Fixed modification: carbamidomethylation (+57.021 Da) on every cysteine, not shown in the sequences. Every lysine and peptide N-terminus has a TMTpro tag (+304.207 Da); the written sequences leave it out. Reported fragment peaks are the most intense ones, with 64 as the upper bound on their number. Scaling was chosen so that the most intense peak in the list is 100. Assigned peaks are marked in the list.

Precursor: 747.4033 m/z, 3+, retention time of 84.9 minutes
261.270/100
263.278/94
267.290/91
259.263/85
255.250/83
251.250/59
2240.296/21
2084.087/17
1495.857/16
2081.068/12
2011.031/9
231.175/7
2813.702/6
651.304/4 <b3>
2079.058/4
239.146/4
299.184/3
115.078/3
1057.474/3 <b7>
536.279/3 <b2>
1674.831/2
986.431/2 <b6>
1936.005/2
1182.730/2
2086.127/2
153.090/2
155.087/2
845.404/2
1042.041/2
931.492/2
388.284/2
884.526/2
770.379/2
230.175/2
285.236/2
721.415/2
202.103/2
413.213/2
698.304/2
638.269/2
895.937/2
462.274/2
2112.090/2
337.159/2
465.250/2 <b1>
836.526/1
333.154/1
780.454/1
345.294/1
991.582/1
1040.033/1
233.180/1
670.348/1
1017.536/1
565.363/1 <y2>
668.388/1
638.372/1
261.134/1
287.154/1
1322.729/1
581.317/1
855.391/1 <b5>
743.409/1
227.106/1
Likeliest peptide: CADFGMAADKNK
Confidence: 0.90
Could also be: none in contention
Mods: only the fixed ones
Chemical formula: C78[13C]21H161N19[15N]6O28S2
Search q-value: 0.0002
Residues whose order the peaks leave open: F4-G5, A8-K10, N11-K12

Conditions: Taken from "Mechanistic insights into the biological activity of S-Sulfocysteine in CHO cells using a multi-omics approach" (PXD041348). The sample was sourced from Cricetulus griseus. Conditions of this sample: run type: fraction series; strain: CHO-K1 GS; material: cells; extract: tryptic peptides, high pH reversed-phase fraction; fraction: fraction 3. Protease: trypsin. The peptides were measured on timsTOF Pro.